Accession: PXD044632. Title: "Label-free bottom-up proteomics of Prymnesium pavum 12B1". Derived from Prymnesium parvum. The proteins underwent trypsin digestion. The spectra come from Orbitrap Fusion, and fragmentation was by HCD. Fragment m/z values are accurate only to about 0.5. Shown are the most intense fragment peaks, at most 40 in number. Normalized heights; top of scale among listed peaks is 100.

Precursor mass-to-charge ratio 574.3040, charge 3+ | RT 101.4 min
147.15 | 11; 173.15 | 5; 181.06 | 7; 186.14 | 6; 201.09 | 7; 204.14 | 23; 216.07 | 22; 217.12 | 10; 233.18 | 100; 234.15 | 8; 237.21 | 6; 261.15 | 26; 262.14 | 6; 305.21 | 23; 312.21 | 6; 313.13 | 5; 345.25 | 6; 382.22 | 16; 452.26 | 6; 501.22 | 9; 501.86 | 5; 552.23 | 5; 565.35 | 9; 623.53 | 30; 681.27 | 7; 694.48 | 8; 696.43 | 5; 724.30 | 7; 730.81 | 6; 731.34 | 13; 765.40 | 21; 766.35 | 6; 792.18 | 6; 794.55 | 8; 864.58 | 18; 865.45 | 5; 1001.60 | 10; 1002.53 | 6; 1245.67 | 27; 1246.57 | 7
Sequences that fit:
#1 FLSQPFHVAEIFTGK	very strong
Modifications: none
Molecular formula: C83H121N19O21
Calculated monoisotopic mass: 1719.8984 Da
Precursor error: -4.8 ppm
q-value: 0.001
Species: Prymnesium parvum
Observed mass: 1719.890 Da
Order taken from the database: F1-L2, S3-Q4, P5-F6
Peak assignments: 147.15 y1, 204.14 y2, 305.21 y3, 452.26 y4, 565.35 y5, 694.48 y6, 765.40 y7, 864.58 y8, 1001.60 y9, 501.22 y9²⁺, 1245.67 y11, 623.53 y11²⁺, 731.34 y13²⁺, 261.15 b2, 186.14 y2-H2O, 233.18 a2, 766.35 y7 13C, 865.45 y8 13C, 1002.53 y9 13C, 1246.57 y11 13C